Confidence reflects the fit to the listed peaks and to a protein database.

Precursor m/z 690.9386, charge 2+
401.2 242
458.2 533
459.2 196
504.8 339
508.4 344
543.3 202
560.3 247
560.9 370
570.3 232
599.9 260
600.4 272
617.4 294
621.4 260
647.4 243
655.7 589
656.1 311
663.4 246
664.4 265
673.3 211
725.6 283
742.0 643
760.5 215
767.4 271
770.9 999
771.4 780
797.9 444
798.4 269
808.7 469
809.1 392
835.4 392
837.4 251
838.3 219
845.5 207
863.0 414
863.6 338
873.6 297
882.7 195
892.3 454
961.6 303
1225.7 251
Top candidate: [TMTpro]-DGGLLIGK[TMTpro]
Probability: 0.85
Other candidates: something else, 0.15
Mods: a TMTpro tag on the N-terminus and a TMTpro tag on K8 | Chemical formula: C50[13C]14H111N11[15N]4O17 | Mass error: -0.5 ppm | Explained intensity: 12% | Protein match: alanine--glyoxylate transaminase (KY5_6702, A0A291QIU6) | Residues: 384-391 | Neutral mass: 1379.863 Da | Residues the ladder does not order: G2-L4, G7-K8
Identified fragments:
401.2 242 ?
458.2 533 ?
459.2 196 ?
504.8 339 ?
508.4 344 y2
543.3 202 ?
560.3 247 ?
560.9 370 ?
570.3 232 ?
599.9 260 ?
600.4 272 ?
617.4 294 ?
621.4 260 y3
647.4 243 b4
655.7 589 ?
656.1 311 ?
663.4 246 ?
664.4 265 ?
673.3 211 ?
725.6 283 ?
742.0 643 ?
760.5 215 b5
767.4 271 ?
770.9 999 ?
771.4 780 ?
797.9 444 ?
798.4 269 ?
808.7 469 ?
809.1 392 ?
835.4 392 ?
837.4 251 ?
838.3 219 ?
845.5 207 ?
863.0 414 ?
863.6 338 ?
873.6 297 b6
882.7 195 ?
892.3 454 ?
961.6 303 y7
1225.7 251 ?

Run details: Sample species: Streptomyces formicae. Recorded for this sample: material: whole-cell biomass; medium: SFM agar; time: 5 days growth. Proteolytic enzyme: trypsin. Which instrument and fragmentation? Orbitrap Eclipse and CID. Fragment tolerance: 0.5 m/z.